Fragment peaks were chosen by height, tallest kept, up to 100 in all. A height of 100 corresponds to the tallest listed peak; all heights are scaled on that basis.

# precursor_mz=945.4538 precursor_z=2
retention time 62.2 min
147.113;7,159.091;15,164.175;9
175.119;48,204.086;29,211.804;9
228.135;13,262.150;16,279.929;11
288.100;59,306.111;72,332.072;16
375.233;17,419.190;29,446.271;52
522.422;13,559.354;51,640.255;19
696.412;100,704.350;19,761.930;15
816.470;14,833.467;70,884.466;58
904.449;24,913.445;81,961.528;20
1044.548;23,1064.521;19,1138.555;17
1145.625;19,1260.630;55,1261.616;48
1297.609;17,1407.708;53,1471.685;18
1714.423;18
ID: SSMLFDTM(ox)QHHLALSR (firm, 99%)
Modified residues: oxidation on M8
Formula: C80H128N24O25S2
Monoisotopic mass: 1888.8924 Da
Share of listed intensity explained: 57%
Backbone bonds with an ion: 10 of 15
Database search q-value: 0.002
Precursor neutral mass: 1888.893 Da
Residues whose order the peaks leave open: S1-M3, F5-M8
Peak identities: 175.119 [y1], 262.150 [y2], 288.100 [b3-H2O], 306.111 [b3], 375.233 [y3], 419.190 [b4], 446.271 [y4], 559.354 [y5], 696.412 [y6], 833.467 [y7], 913.445 [parent-CH4SO++], 961.528 [y8], 1407.708 [y12-CH4SO]

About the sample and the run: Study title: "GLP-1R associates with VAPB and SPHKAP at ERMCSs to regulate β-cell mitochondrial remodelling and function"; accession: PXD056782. The sample originates from Rattus norvegicus. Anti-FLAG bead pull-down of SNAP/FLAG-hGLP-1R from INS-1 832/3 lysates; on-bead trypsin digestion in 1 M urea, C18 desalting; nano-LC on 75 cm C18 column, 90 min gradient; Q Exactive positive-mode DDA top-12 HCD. Experimental condition: material: beta cell line (insulinoma cells); extract: anti-FLAG co-immunoprecipitate, on-bead tryptic digest. enzyme=trypsin. How were the spectra acquired? On Q Exactive, using HCD.